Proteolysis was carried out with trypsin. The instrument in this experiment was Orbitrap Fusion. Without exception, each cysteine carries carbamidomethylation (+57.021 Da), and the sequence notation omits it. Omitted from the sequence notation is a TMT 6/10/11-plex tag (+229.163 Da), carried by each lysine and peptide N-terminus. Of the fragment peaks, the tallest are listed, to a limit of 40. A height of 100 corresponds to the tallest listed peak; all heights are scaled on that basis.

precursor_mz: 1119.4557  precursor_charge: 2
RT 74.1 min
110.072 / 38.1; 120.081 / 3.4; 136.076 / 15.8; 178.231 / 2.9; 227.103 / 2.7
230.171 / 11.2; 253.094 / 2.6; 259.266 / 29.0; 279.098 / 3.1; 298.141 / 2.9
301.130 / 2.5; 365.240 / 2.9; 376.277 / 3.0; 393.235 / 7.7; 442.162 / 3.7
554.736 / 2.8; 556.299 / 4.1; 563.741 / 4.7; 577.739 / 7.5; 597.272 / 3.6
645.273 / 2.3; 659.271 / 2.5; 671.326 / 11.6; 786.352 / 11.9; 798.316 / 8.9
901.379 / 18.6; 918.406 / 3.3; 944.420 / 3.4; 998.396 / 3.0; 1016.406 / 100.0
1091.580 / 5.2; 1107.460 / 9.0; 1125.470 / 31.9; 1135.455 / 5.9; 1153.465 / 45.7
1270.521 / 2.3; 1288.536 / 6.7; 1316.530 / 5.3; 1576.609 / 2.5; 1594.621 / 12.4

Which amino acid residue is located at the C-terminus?
Y, that is, tyrosine.

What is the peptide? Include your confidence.
YYDDDDHYYDFVESY - 99%

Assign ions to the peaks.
[(1016.406, "b(6)"), (1153.465, "b(7)"), (110.072, "immonium H"), (1125.470, "a(7)"), (901.379, "b(5)"), (136.076, "immonium Y"), (1594.621, "b(10)"), (786.352, "b(4)"), (671.326, "b(3)"), (230.171, "intact tag"), (393.235, "b(1)"), (1288.536, "a(8)"), (1135.455, "b(7)-H2O"), (1316.530, "b(8)"), (556.299, "b(2)"), (442.162, "internal YYD"), (120.081, "immonium F"), (279.098, "internal YD"), (998.396, "b(6)-H2O"), (365.240, "a(1)"), (253.094, "internal DH"), (1576.609, "b(10)-H2O"), (301.130, "internal HY")]

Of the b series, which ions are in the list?
b1, b2, b3, b4, b5, b6, b7, b8 and b10.

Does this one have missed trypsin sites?
No.

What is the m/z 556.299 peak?
m/z 556.299, ion b(2), the first 2 residues (YY), charge 1+.

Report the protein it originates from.
Uncharacterized protein YnzH (ynzH, O31802), residues 68 to 82.